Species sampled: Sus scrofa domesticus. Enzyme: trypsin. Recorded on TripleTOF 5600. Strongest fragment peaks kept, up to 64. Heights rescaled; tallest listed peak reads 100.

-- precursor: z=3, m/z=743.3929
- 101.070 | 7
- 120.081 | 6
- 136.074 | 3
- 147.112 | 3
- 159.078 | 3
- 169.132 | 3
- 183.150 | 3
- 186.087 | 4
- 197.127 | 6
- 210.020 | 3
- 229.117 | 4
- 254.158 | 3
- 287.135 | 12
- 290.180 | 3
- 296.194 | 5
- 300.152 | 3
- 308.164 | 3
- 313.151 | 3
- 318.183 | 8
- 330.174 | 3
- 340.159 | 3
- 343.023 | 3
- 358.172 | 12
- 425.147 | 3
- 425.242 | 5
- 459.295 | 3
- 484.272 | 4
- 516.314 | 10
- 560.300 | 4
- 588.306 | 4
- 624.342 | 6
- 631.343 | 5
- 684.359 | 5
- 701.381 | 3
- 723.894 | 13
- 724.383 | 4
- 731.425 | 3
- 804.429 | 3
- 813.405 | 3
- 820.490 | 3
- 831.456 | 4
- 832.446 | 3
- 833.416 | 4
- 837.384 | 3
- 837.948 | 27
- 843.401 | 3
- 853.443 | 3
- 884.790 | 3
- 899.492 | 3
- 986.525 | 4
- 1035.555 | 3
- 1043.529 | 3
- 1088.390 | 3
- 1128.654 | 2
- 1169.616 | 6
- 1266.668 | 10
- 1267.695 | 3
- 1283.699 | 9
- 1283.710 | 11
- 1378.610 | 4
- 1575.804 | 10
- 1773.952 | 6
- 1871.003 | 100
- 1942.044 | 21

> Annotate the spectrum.
y15 at 1871.003, y13²⁺ at 837.948, y16 at 1942.044, y11²⁺ at 723.894, b4 at 358.172, b3 at 287.135, y10 at 1283.710, y10-NH3 at 1266.668, y12 at 1575.804, imm Q at 101.070, y14 at 1773.952, internal-PV at 197.127, y9-NH3 at 1169.616, internal-PVVE at 425.242, y5-NH3 at 684.359, internal-VE at 229.117, internal-GQ at 186.087, internal-PVVEY at 588.306, imm Y at 136.074, b2 at 159.078, b4-H2O at 340.159, y5 at 701.381, y17²⁺ at 1035.555

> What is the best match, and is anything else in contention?
TGQAPVVEYPIC[Carbamidomethyl]LVC[Carbamidomethyl]LRPR (confidence 0.99)